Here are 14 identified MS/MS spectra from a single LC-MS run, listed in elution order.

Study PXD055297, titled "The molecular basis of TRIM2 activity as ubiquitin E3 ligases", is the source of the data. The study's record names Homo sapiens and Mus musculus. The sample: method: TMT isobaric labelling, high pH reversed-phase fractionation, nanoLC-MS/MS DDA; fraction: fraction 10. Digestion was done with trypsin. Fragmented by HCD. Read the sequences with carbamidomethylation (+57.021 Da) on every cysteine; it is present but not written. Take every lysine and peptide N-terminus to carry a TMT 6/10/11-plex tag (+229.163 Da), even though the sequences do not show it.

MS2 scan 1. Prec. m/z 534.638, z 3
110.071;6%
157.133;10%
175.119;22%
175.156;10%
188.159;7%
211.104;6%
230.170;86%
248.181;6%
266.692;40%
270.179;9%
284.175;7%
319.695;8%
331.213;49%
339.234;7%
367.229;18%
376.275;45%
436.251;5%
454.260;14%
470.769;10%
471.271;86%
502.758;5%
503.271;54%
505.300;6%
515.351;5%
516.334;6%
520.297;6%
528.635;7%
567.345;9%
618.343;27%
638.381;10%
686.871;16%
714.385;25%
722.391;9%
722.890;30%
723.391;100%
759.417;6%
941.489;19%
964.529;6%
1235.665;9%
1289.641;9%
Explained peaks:
175.119	y1
266.692	y2++
331.213	y3++
964.529	y6
618.343	y9++
367.229	b1
454.260	b2
567.345	b3
284.175	b3++
638.381	b4
319.695	b4++
941.489	b7
515.351	y2-NH3
759.417	y4-NH3
436.251	b2-H2O
339.234	a1
528.635	p-H2O+++
110.071	imm(H)
230.170	cleaved tag
First choice: HSLASTDEKR
Chance of being right: 0.99
Calculated monoisotopic mass: 1600.8939 Da | Bonds covered: 7 of 9 | Measured neutral mass: 1600.892 Da

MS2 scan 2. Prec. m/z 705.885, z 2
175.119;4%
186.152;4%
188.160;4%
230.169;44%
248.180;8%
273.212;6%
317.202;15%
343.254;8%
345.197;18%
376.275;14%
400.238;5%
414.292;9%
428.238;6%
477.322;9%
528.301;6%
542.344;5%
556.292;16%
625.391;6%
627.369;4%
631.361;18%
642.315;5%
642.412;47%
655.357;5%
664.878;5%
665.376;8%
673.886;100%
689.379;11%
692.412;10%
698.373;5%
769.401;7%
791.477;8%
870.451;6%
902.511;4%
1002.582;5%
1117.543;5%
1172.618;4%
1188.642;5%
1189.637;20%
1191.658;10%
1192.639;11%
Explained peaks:
376.275	y1
477.322	y2
692.412	y4
791.477	y5
345.197	b1
902.511	y6-NH3
556.292	b3-CH4SO
655.357	b4-CH4SO
769.401	b5-CH4SO
870.451	b6-CH4SO
317.202	a1
673.886	p-CH4SO++
230.169	cleaved tag
First choice: DM(+15.99)QVNTTK
Chance of being right: 0.99
Calculated monoisotopic mass: 1409.7590 Da | Bonds covered: 5 of 7 | Measured neutral mass: 1409.755 Da

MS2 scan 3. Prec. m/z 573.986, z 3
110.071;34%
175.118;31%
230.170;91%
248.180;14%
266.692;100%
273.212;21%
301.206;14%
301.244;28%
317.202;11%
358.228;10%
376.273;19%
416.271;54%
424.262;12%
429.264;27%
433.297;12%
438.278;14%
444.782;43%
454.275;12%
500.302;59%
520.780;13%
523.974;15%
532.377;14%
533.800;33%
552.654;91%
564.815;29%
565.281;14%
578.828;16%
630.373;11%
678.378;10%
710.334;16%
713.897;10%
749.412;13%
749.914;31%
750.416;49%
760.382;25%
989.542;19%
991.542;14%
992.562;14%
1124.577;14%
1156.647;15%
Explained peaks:
175.118	y1
532.377	y2
266.692	y2++
424.262	y5++
301.206	b1
358.228	b2
429.264	b3
500.302	b4
630.373	y3-NH3
1156.647	y8-CH4SO
1124.577	b10-CH4SO
273.212	a1
552.654	p-CH4SO+++
230.170	cleaved tag
First choice: AGAAPM(+15.99)ETVDKR
Chance of being right: 0.99
Calculated monoisotopic mass: 1718.9391 Da | Bonds covered: 7 of 11 | Measured neutral mass: 1718.936 Da

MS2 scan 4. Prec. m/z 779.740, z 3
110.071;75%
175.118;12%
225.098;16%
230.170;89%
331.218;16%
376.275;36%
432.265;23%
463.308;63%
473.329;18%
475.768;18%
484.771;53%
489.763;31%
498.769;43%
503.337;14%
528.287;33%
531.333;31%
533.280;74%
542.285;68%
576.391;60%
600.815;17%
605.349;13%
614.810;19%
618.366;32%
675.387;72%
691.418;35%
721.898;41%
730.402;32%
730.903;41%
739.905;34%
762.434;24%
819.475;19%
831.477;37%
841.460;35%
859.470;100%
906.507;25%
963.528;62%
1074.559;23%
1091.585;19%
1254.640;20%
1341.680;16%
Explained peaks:
376.275	y1
463.308	y2
576.391	y3
691.418	y4
819.475	y5
906.507	y6
963.528	y7
1091.585	y8
1254.640	y9
1341.680	y10
331.218	b1
432.265	b2
531.333	b3
618.366	b4
675.387	b5
859.470	b7
498.769	b8++
542.285	b9++
1074.559	y8-NH3
841.460	b7-H2O
489.763	b8-H2O++
533.280	b9-H2O++
614.810	b10-H2O++
503.337	a3
831.477	a7
225.098	internal SH
110.071	imm(H)
230.170	cleaved tag
First choice: TTVSGPSHSYQGSQDLSK
Chance of being right: 0.99
Calculated monoisotopic mass: 2336.2014 Da | Bonds covered: 16 of 17 | Measured neutral mass: 2336.198 Da

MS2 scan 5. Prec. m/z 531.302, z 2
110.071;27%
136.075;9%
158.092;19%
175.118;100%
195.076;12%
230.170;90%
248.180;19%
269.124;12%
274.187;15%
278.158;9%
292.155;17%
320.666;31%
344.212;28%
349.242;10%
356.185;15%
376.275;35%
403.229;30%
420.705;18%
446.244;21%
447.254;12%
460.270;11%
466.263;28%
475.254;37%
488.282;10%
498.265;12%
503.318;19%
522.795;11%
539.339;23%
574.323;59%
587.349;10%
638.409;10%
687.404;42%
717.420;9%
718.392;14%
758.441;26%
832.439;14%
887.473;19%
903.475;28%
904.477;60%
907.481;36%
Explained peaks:
175.118	y1
488.282	y4
587.349	y5
718.392	y6
344.212	b1
475.254	b2
574.323	b3
687.404	b4
758.441	b5
158.092	y1-NH3
447.254	a2
230.170	cleaved tag
First choice: NMVLAER
Chance of being right: 0.99
Calculated monoisotopic mass: 1060.5902 Da | Bonds covered: 6 of 6 | Measured neutral mass: 1060.589 Da

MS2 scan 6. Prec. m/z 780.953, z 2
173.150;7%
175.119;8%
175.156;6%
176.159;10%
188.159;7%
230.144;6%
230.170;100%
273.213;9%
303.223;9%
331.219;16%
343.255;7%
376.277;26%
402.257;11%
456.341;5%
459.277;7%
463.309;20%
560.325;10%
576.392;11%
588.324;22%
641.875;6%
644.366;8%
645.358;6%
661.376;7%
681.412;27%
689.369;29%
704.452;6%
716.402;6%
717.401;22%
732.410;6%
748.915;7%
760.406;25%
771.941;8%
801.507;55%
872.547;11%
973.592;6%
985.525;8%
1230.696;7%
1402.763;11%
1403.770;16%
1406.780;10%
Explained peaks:
376.277	y1
463.309	y2
576.392	y3
704.452	y5
801.507	y6
872.547	y7
973.592	y8
1230.696	y11
331.219	b1
402.257	b2
459.277	b3
588.324	b4
689.369	b5
760.406	b6
985.525	b9
303.223	a1
560.325	a4
661.376	a5
732.410	a6
230.170	cleaved tag
First choice: TAGETAPGALSK
Chance of being right: 0.99
Calculated monoisotopic mass: 1559.8925 Da | Bonds covered: 10 of 11 | Measured neutral mass: 1559.891 Da

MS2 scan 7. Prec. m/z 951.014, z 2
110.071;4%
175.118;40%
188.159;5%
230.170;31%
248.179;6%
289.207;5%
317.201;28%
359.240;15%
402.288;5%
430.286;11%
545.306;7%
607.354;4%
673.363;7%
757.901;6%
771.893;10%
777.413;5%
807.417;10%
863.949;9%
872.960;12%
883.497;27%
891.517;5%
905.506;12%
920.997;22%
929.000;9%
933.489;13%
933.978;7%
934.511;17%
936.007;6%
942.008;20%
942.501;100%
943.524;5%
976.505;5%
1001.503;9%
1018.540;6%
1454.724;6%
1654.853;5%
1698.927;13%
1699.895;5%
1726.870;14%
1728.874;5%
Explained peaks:
175.118	y1
359.240	y3
545.306	y5
673.363	y7
883.497	y9
317.201	b1
430.286	b2
1018.540	b7
771.893	b13++
807.417	b14++
863.949	b15++
1454.724	y14-NH3
1001.503	b7-NH3
289.207	a1
402.288	a2
942.008	p-H2O++
942.501	p-NH3++
230.170	cleaved tag
First choice: SIGTCNRPLGAGEALR
Chance of being right: 0.99
Calculated monoisotopic mass: 1900.0152 Da | Bonds covered: 8 of 15 | Measured neutral mass: 1900.013 Da

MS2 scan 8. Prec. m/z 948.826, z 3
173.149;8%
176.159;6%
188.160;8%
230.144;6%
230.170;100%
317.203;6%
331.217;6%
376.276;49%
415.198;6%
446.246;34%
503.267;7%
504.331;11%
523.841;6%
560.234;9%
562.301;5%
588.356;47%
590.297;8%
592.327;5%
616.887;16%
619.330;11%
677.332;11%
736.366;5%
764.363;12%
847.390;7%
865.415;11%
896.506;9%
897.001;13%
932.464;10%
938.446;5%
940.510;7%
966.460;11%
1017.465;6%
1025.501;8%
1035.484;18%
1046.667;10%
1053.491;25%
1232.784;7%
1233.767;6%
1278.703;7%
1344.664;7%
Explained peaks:
376.276	y1
588.356	y3
1046.667	y5
523.841	y5++
616.887	y7++
896.506	y12++
331.217	b1
446.246	b2
503.267	b3
590.297	b4
677.332	b5
764.363	b6
865.415	b7
966.460	b8
1053.491	b9
1035.484	b9-H2O
562.301	a4
736.366	a6
1025.501	a9
560.234	internal PPSYD
230.170	cleaved tag
897.001	y12++ isotope
First choice: TDGSSSTTSPPSYDSVTKPDK
Chance of being right: 0.99
Calculated monoisotopic mass: 2843.4645 Da | Bonds covered: 13 of 20 | Measured neutral mass: 2843.456 Da

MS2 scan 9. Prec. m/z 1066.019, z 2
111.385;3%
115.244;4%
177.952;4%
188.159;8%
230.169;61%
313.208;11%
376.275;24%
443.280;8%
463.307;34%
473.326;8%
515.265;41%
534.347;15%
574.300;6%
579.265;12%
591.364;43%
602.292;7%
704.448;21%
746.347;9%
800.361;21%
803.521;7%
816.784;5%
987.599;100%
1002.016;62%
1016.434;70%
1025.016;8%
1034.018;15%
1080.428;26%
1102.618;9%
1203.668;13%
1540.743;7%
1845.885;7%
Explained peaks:
376.275	y1
463.307	y2
534.347	y3
591.364	y4
704.448	y5
803.521	y6
987.599	y8
1102.618	y9
1203.668	y10
579.265	b3
515.265	b3-CH4SO
602.292	b4-CH4SO
1080.428	b8-CH4SO
1034.018	p-CH4SO++
230.169	cleaved tag
First choice: M(+15.99)SDSM(+15.99)DTDPSVLGASK
Chance of being right: 0.99
Calculated monoisotopic mass: 2130.0226 Da | Bonds covered: 10 of 15 | Measured neutral mass: 2130.023 Da

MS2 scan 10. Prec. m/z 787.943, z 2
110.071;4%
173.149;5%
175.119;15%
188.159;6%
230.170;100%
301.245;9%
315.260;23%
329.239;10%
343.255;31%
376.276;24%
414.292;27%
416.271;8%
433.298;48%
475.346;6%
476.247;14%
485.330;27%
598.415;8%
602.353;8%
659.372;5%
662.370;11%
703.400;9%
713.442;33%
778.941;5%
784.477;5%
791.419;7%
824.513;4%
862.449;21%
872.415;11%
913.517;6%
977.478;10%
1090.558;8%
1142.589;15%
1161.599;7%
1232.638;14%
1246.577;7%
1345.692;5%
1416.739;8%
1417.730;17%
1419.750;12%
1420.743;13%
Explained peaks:
376.276	y1
433.298	y2
662.370	y4
791.419	y5
862.449	y6
977.478	y7
1090.558	y8
1161.599	y9
1232.638	y10
343.255	b1
414.292	b2
485.330	b3
598.415	b4
713.442	b5
784.477	b6
913.517	b7
1142.589	b9
416.271	y2-NH3
315.260	a1
778.941	p-H2O++
230.170	cleaved tag
First choice: IAALDAENDGK
Chance of being right: 0.99
Calculated monoisotopic mass: 1573.8717 Da | Bonds covered: 9 of 10 | Measured neutral mass: 1573.871 Da

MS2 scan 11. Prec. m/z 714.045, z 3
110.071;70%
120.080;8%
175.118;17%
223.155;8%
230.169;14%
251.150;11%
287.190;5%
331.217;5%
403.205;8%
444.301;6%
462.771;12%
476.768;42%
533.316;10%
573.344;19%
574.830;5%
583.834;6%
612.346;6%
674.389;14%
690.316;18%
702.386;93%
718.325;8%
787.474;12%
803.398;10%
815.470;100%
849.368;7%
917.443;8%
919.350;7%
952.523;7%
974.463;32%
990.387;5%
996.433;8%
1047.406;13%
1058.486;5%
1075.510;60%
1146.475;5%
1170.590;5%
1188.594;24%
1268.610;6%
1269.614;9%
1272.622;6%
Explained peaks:
175.118	y1
403.205	y3
690.316	y6
803.398	y7
917.443	y8
974.463	y9
1075.510	y10
1188.594	y11
331.217	b1
444.301	b2
573.344	b3
702.386	b4
815.470	b5
952.523	b6
476.768	b6++
583.834	b8++
612.346	b9++
1058.486	y10-NH3
1170.590	y11-H2O
574.830	b8-H2O++
674.389	a4
787.474	a5
223.155	internal LH-CO
251.150	internal LH
110.071	imm(H)
230.169	cleaved tag
First choice: TLEELHLTGNLSAENNR
Chance of being right: 0.99
Calculated monoisotopic mass: 2139.1123 Da | Bonds covered: 13 of 16 | Measured neutral mass: 2139.113 Da

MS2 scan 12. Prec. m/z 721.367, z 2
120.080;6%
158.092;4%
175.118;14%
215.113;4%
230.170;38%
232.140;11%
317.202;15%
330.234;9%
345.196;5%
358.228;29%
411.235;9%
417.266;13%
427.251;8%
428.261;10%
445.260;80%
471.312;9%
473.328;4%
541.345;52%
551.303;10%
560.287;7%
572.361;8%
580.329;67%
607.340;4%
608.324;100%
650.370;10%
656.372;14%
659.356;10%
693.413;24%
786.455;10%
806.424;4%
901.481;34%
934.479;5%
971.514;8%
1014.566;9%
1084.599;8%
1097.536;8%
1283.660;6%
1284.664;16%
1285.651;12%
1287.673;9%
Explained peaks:
175.118	y1
232.140	y2
1097.536	y11
345.196	b1
560.287	b4
659.356	b5
806.424	b6
934.479	b8
158.092	y1-NH3
215.113	y2-NH3
317.202	a1
120.080	imm(F)
230.170	cleaved tag
First choice: DGSAVFAGFEGR
Chance of being right: 0.90
Calculated monoisotopic mass: 1440.7200 Da | Bonds covered: 7 of 11 | Measured neutral mass: 1440.719 Da

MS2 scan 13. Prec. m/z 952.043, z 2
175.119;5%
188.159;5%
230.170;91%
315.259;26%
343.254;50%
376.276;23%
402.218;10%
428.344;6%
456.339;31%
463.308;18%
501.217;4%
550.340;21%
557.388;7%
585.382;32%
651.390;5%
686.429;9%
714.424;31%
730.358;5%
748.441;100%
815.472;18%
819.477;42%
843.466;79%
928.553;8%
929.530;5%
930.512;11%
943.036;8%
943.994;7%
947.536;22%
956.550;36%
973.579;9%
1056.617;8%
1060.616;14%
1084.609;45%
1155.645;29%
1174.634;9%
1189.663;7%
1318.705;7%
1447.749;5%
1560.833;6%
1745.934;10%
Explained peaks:
376.276	y1
463.308	y2
550.340	y3
651.390	y4
748.441	y5
819.477	y6
947.536	y7
1060.616	y8
1189.663	y9
1318.705	y10
1447.749	y11
1560.833	y12
343.254	b1
456.339	b2
585.382	b3
714.424	b4
843.466	b5
956.550	b6
1084.609	b7
1155.645	b8
929.530	y7-H2O
930.512	y7-NH3
315.259	a1
428.344	a2
557.388	a3
686.429	a4
815.472	a5
928.553	a6
1056.617	a7
943.036	p-H2O++
501.217	internal LEEE
230.170	cleaved tag
First choice: LLEEEIQAPTSSK
Chance of being right: 0.99
Calculated monoisotopic mass: 1902.0716 Da | Bonds covered: 12 of 12 | Measured neutral mass: 1902.071 Da

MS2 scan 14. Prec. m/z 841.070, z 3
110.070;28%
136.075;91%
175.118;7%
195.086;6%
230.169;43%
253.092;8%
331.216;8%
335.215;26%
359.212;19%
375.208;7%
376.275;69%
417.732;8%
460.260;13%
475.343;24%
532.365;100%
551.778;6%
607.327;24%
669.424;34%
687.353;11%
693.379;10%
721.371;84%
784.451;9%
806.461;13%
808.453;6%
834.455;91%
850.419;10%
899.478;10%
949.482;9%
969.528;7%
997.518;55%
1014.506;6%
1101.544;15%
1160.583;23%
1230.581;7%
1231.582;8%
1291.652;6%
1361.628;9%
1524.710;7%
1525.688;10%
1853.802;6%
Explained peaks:
376.275	y1
475.343	y2
532.365	y3
669.424	y4
335.215	y4++
784.451	y5
899.478	y6
1014.506	y7
1101.544	y8
1230.581	y9
1361.628	y10
359.212	b1
460.260	b2
607.327	b3
721.371	b4
834.455	b5
997.518	b6
1160.583	b7
331.216	a1
693.379	a4
806.461	a5
969.528	a6
195.086	internal HG
253.092	internal DH
110.070	imm(H)
136.075	imm(Y)
230.169	cleaved tag
1231.582	y9 isotope
First choice: ETFNLYYMESDDDHGVK
Chance of being right: 0.99
Calculated monoisotopic mass: 2520.1885 Da | Bonds covered: 16 of 16 | Measured neutral mass: 2520.188 Da